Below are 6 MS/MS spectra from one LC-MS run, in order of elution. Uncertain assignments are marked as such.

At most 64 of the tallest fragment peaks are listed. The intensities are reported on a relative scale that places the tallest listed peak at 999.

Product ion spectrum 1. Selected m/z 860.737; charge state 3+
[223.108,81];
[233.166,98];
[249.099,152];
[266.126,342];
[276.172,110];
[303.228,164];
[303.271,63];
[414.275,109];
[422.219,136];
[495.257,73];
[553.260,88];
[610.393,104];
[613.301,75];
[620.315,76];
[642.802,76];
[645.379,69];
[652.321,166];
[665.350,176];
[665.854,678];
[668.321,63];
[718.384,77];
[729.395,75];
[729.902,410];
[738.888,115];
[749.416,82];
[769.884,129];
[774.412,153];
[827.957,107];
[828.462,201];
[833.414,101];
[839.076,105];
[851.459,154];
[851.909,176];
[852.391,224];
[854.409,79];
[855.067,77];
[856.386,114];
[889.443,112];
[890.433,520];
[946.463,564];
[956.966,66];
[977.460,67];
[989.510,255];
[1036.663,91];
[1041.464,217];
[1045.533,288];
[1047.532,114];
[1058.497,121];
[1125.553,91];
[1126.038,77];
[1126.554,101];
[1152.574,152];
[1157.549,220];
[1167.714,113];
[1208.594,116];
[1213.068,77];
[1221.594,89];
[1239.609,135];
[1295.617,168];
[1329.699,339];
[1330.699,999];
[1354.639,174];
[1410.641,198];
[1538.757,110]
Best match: HQGVMVGM[+15.9949]GQK[+56.0262]DSYVGDEAQSKR as its M+1 isotope
Chance of being right: 65%
Lower-ranked matches: HQGVM[+15.9949]VGMGQK[+56.0262]DSYVGDEAQSKR as its M+1 isotope (confidence 5%)
Precursor neutral mass: 2579.189 Da (M+1 peak)
Annotation for the first candidate: 718.384 is y6 | 833.414 is y7 | 890.433 is y8 | 989.510 is y9 | 495.257 is y9^2 | 1152.574 is y10 | 1239.609 is y11 | 620.315 is y11^2 | 1354.639 is y12 | 1538.757 is y13 | 769.884 is y13^2 | 1157.549 is y21^2 | 1221.594 is y22^2 | 266.126 is b2 | 422.219 is b4 | 553.260 is b5 | 652.321 is b6 | 856.386 is b8 | 1041.464 is b10 | 613.301 is b11^2 | 1125.553 is y21-64^2 | 1213.068 is y22-17^2 | 249.099 is b2-17 | 1410.641 is b13-17 | 839.076 is p-64^3 | 854.409 is p-18^3

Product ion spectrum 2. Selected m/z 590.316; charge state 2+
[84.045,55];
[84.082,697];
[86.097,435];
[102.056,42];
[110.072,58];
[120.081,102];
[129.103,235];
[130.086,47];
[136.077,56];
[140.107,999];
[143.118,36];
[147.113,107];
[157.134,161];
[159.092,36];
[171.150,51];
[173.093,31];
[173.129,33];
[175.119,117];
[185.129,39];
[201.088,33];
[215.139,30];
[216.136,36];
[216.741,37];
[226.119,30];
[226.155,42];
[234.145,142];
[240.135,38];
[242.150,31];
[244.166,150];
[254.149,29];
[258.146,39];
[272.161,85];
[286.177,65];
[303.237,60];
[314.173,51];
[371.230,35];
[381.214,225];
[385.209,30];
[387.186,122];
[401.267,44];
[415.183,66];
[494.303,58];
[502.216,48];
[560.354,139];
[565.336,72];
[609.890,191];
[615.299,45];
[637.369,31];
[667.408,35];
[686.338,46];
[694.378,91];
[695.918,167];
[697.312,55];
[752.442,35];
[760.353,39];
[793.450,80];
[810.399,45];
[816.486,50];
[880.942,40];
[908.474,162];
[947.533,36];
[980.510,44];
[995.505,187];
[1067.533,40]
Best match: K[+56.0262]SDVEAIFSK
Chance of being right: 80%
Lower-ranked matches: [+56.0262]-KSDVEAIFSK (confidence 10%)
Precursor neutral mass: 1178.617 Da
Annotation for the first candidate: 147.113 is y1 | 234.145 is y2 | 381.214 is y3 | 494.303 is y4 | 565.336 is y5 | 694.378 is y6 | 793.450 is y7 | 908.474 is y8 | 995.505 is y9 | 272.161 is b2 | 387.186 is b3 | 615.299 is b5 | 686.338 is b6 | 129.103 is y1-18 | 130.086 is y1-17 | 216.136 is y2-18 | 254.149 is b2-18 | 157.134 is a1 | 244.166 is a2 | 314.173 is int. EAI | 415.183 is int. DVEA | 84.045 is immonium E-18 | 84.082 is immonium K-17 | 86.097 is immonium L/I | 102.056 is immonium E | 120.081 is immonium F

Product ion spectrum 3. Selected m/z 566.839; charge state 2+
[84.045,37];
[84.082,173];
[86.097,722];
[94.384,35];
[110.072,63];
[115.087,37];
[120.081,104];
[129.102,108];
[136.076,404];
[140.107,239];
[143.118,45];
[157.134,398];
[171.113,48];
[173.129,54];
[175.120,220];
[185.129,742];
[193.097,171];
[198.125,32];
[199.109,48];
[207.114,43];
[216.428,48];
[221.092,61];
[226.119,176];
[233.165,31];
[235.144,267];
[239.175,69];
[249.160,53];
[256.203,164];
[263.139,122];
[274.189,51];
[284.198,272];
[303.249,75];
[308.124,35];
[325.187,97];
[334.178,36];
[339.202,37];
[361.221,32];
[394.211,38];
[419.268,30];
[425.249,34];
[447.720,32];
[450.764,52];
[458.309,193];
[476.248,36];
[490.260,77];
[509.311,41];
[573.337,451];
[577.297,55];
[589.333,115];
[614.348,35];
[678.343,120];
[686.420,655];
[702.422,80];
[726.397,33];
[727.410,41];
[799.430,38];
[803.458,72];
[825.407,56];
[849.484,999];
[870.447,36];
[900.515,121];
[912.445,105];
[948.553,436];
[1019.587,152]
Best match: LAVYIDK[+56.0262]VR
Chance of being right: 90%
Formula: C53H89N13O14 | Calculated monoisotopic mass: 1131.6652 Da | Matched intensity: 68% | Protein match: Lamin-B1 (LMNB1, P20700) | Precursor neutral mass: 1131.663 Da
Annotation: 175.120 is y1 | 274.189 is y2 | 458.309 is y3 | 573.337 is y4 | 686.420 is y5 | 849.484 is y6 | 425.249 is y6^2 | 948.553 is y7 | 1019.587 is y8 | 185.129 is b2 | 284.198 is b3 | 157.134 is a2 | 256.203 is a3 | 143.118 is int. AV-28 | 171.113 is int. AV | 235.144 is int. VY-28 | 263.139 is int. VY | 334.178 is int. AVY | 86.097 is immonium L/I | 136.076 is immonium Y

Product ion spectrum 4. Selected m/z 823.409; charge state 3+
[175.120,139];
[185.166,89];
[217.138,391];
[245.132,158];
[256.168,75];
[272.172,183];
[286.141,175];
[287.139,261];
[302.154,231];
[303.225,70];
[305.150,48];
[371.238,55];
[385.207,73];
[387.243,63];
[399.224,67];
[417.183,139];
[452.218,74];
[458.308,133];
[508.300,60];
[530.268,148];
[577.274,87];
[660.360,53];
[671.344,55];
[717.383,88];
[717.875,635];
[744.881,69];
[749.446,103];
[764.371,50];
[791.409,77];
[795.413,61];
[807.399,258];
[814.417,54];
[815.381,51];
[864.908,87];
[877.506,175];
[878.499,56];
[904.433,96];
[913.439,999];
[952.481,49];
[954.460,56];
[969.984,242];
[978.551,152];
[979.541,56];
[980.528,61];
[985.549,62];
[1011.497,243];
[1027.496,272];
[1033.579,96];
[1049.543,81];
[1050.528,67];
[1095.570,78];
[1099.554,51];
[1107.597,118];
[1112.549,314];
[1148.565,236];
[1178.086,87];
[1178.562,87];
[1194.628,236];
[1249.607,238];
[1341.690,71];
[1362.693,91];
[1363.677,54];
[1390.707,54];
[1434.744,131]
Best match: IMGLDLPDGGHLTHGYMSDVK[+56.0262]R
Chance of being right: 85%
Formula: C107H170N30O33S2 | Calculated monoisotopic mass: 2467.1988 Da | Matched intensity: 56% | Protein match: Serine hydroxymethyltransferase, mitochondrial (SHMT2, P34897) | Precursor neutral mass: 2467.205 Da
Annotation: 175.120 is y1 | 458.308 is y3 | 660.360 is y5 | 791.409 is y6 | 954.460 is y7 | 1011.497 is y8 | 1148.565 is y9 | 1249.607 is y10 | 1362.693 is y11 | 807.399 is y14^2 | 864.908 is y15^2 | 913.439 is y16^2 | 969.984 is y17^2 | 1027.496 is y18^2 | 1112.549 is y20^2 | 1178.086 is y21^2 | 245.132 is b2 | 302.154 is b3 | 530.268 is b5 | 904.433 is y16-18^2 | 217.138 is a2 | 286.141 is int. GLD | 399.224 is int. DVK[+56.0262] | 417.183 is int. MGLD | 577.274 is int. PDGGHL

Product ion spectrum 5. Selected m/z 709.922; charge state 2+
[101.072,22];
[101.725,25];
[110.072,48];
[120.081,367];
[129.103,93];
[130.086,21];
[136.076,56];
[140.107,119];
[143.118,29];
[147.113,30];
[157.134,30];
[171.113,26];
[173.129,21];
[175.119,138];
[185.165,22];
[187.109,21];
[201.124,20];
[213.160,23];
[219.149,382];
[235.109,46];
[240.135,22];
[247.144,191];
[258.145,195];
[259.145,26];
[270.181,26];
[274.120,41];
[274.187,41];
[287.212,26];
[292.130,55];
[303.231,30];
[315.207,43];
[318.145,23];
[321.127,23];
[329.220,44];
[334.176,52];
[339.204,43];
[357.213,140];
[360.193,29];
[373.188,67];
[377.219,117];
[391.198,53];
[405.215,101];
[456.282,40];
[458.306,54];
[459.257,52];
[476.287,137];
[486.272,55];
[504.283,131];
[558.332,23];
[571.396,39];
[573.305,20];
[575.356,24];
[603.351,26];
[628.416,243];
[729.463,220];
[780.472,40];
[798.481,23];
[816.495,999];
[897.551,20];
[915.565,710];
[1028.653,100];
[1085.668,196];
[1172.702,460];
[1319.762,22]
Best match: VFSGLVSTGLK[+56.0262]VR
Chance of being right: 90%
Formula: C65H111N17O18 | Calculated monoisotopic mass: 1417.8293 Da | Matched intensity: 84% | Protein match: Elongation factor 2 (EEF2, P13639) | Precursor neutral mass: 1417.829 Da
Annotation: 175.119 is y1 | 274.187 is y2 | 458.306 is y3 | 571.396 is y4 | 628.416 is y5 | 729.463 is y6 | 816.495 is y7 | 915.565 is y8 | 1028.653 is y9 | 1085.668 is y10 | 1172.702 is y11 | 1319.762 is y12 | 247.144 is b2 | 334.176 is b3 | 391.198 is b4 | 504.283 is b5 | 603.351 is b6 | 798.481 is y7-18 | 897.551 is y8-18 | 373.188 is b4-18 | 486.272 is b5-18 | 219.149 is a2 | 476.287 is a5 | 575.356 is a6 | 143.118 is int. GL-28 | 171.113 is int. GL | 185.165 is int. LV-28 | 187.109 is int. VS | 213.160 is int. LV | 235.109 is int. FS | 240.135 is int. SGL-18 | 258.145 is int. SGL | 270.181 is int. GLV | 274.120 is int. FSG-18 | 292.130 is int. FSG | 357.213 is int. SGLV | 405.215 is int. FSGL | 456.282 is int. TGLK[+56.0262] | 120.081 is immonium F

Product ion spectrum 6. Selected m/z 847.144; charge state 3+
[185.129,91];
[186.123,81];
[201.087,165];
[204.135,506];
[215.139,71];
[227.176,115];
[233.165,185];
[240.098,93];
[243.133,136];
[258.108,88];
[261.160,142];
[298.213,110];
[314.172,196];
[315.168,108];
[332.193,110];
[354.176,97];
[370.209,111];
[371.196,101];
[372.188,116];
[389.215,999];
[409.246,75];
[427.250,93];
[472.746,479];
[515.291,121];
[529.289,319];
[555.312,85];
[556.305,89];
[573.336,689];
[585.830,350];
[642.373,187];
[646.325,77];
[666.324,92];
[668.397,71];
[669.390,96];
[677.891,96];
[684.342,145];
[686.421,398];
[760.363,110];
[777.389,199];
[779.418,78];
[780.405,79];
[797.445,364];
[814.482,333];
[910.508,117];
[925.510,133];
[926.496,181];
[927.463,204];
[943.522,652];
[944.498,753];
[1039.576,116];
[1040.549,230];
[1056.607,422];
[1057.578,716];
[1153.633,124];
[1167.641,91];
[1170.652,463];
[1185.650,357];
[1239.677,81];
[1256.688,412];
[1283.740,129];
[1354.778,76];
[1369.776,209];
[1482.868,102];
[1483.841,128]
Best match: FLEQQNK[+56.0262]ILLAELEQLK[+56.0262]GQGK
Chance of being right: 85%
Formula: C115H191N29O35 | Calculated monoisotopic mass: 2538.4057 Da | Matched intensity: 84% | Protein match: Vimentin (VIM, P08670) | Precursor neutral mass: 2538.410 Da
Annotation: 204.135 is y2 | 332.193 is y3 | 389.215 is y4 | 573.336 is y5 | 686.421 is y6 | 814.482 is y7 | 943.522 is y8 | 1056.607 is y9 | 1185.650 is y10 | 1256.688 is y11 | 1369.776 is y12 | 1482.868 is y13 | 261.160 is b2 | 646.325 is b5 | 760.363 is b6 | 472.746 is b7^2 | 1057.578 is b8 | 529.289 is b8^2 | 1170.652 is b9 | 585.830 is b9^2 | 1283.740 is b10 | 642.373 is b10^2 | 1354.778 is b11 | 677.891 is b11^2 | 186.123 is y2-18 | 315.168 is y3-17 | 556.305 is y5-17 | 669.390 is y6-17 | 797.445 is y7-17 | 925.510 is y8-18 | 926.496 is y8-17 | 1167.641 is y10-18 | 372.188 is b3-18 | 927.463 is b7-17 | 1040.549 is b8-17 | 1153.633 is b9-17 | 233.165 is a2 | 185.129 is int. LA | 201.087 is int. AE | 215.139 is int. LE-28 | 227.176 is int. IL | 240.098 is int. EQ-18 | 243.133 is int. LE | 258.108 is int. EQ | 298.213 is int. K[+56.0262]I | 314.172 is int. LAE | 370.209 is int. K[+56.0262]GQ | 371.196 is int. LEQ | 555.312 is int. EQLK[+56.0262]

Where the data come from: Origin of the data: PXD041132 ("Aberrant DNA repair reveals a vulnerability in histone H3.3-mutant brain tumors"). This one is from Homo sapiens. Sample conditions: strain: U2OS; material: cells (histone gel bands from total extract). Enzymatic digestion was performed using trypsin. Mass spectrometer Q Exactive HF, fragmentation HCD.